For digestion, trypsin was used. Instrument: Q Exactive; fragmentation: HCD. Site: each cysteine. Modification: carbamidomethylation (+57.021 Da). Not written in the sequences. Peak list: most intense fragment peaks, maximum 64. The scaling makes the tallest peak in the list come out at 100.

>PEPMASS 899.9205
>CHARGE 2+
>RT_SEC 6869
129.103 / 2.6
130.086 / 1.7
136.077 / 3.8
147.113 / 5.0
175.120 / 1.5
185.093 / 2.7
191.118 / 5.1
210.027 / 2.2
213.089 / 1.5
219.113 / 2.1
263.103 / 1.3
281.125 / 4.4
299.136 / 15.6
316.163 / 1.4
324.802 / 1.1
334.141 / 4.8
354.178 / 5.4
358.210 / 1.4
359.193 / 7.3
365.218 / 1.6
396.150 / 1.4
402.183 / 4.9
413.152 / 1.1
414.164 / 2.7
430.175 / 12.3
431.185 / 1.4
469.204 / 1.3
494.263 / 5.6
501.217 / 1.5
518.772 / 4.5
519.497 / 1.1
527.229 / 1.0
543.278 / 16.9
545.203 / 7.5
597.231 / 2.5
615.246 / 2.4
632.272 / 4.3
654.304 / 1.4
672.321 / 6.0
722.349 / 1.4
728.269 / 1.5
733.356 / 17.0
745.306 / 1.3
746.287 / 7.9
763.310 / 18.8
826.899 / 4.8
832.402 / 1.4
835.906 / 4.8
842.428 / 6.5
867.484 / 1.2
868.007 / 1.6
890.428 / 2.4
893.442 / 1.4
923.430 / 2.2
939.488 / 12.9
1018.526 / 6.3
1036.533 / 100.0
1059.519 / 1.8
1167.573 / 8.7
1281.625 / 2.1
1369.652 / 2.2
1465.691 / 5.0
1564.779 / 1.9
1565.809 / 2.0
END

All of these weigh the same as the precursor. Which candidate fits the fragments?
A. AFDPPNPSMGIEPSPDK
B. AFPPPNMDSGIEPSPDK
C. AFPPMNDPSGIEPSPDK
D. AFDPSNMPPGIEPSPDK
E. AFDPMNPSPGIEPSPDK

It is D, AFDPSNMPPGIEPSPDK. Ion types: b and y; matched: 10 for A, 7 for B, 7 for C, 16 for D and 11 for E.

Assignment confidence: 0.99
Peak assignments: y1-H2O = 129.103, y1-NH3 = 130.086, y1 = 147.113, PS internal = 185.093, a2 = 191.118, DP internal = 213.089, b2 = 219.113, FD internal = 263.103, PSN-H2O internal = 281.125, PSN internal = 299.136, b3 = 334.141, y3 = 359.193, PPGI internal = 365.218, DPSN internal = 414.164, PSNM internal = 430.175, PPGIE internal = 494.263, y10 2+ = 518.772, PSNMP internal = 527.229, y5 = 543.278, b6-NH3 = 615.246, b6 = 632.272, y6 = 672.321, y14 2+ = 733.356, b7-H2O = 745.306, b7-NH3 = 746.287, b7 = 763.310, y8 = 842.428, y9 = 939.488, y10-H2O = 1018.526, y10 = 1036.533, y11 = 1167.573, y12 = 1281.625, y14 = 1465.691